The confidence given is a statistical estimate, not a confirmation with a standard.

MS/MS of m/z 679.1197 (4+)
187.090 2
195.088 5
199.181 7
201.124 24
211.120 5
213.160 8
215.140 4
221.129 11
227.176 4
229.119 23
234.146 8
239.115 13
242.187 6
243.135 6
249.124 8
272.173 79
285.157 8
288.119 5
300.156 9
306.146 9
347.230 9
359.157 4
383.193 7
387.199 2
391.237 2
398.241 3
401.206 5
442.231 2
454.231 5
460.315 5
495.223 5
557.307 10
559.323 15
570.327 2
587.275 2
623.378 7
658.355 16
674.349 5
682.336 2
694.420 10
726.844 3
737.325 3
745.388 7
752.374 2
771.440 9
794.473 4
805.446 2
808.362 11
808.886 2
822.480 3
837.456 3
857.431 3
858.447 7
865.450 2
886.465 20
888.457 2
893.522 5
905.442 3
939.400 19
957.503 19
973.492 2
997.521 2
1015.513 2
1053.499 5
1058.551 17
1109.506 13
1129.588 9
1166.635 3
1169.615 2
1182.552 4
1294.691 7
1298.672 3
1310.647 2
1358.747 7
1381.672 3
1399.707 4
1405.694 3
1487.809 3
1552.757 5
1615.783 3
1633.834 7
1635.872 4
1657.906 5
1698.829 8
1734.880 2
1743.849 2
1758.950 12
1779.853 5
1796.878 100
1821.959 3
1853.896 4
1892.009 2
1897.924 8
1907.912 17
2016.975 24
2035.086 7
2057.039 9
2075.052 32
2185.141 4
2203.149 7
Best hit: GQVIIKPGSVTPHTEFEAQAYILSK
Match confidence: almost certain
PTMs: none; Elemental formula: C124H197N31O37; Matched intensity: 16%; Bonds covered: 16 of 24; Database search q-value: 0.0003; From protein: Elongation factor Tu (tuf2, A0ABY3Z539); Residues the ladder does not order: G1-V3, P7-V10, P12-H13, F16-E17, S24-K25
Peak identities:
y(2) 234.146
b(3) 285.157
y(3) 347.230
b(4) 398.241
y(4) 460.315
y(5) 623.378
y(6) 694.420
y(7)-NH3 805.446
y(7) 822.480
b(16)-H2O²⁺ 837.456
y(8) 893.522
y(10) 1169.615
y(11) 1298.672
y(12) 1399.707
y(14) 1633.834
y(15) 1734.880
b(18) 1892.009
y(19)-H2O 2057.039
y(19) 2075.052
y(20)-H2O 2185.141
y(20) 2203.149

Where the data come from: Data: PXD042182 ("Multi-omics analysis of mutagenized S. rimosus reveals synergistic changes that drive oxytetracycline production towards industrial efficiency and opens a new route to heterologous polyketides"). The material is from Streptomyces rimosus subsp. rimosus. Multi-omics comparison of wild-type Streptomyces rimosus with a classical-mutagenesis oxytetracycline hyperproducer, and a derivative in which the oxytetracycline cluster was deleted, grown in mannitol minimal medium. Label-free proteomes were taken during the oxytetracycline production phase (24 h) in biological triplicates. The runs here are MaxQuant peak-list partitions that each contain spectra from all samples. Sample conditions: material: cells. The peptides result from digestion with trypsin. Spectra from Q Exactive HF. Peaks come from MaxQuant's processed lists, in which most multiply charged fragments are given as 1+.